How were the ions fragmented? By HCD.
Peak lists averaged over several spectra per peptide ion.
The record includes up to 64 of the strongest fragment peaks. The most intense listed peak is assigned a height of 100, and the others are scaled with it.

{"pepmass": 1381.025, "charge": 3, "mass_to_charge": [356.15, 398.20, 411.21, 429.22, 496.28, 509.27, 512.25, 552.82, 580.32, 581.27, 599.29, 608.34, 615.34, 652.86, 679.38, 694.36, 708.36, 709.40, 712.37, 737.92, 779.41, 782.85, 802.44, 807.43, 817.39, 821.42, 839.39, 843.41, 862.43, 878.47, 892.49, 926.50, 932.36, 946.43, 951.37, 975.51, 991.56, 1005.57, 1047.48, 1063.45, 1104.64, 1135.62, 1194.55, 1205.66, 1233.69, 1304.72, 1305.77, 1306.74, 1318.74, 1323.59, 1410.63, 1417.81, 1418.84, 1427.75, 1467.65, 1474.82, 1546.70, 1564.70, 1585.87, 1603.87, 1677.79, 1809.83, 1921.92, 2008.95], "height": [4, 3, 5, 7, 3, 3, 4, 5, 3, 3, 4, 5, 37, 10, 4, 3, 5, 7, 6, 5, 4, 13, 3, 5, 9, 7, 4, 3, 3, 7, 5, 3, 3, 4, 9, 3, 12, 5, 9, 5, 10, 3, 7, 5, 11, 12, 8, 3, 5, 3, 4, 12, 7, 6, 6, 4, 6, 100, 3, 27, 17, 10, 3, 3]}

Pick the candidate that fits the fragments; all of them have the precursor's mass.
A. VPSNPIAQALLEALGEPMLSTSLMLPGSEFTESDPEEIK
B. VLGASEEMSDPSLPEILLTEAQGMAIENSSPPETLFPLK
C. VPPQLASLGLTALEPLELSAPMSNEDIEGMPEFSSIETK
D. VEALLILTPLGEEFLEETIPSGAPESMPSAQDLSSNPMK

Select A (VPSNPIAQALLEALGEPMLSTSLMLPGSEFTESDPEEIK).

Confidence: 0.98
Marked peaks:
1564.70  y14
615.34  y5
1603.87  b16
1677.79  y15
782.85  y14++
1417.81  b14
991.56  b10
1304.72  b13
1233.69  b12
1104.64  b11
817.39  y7
1047.48  y9
1194.55  y10
429.22  internal-PMLS
878.47  b9
1467.65  y13
1546.70  y14-H2O
608.34  b6
807.43  b8
839.39  y15++
946.43  y8
1474.82  b15
356.15  internal-PEE
679.38  b7
1410.63  y12
1921.92  y17
398.20  b4
580.32  internal-PSNPIA
1323.59  y11
509.27  internal-PSNPI
1585.87  b16-H2O
2008.95  y18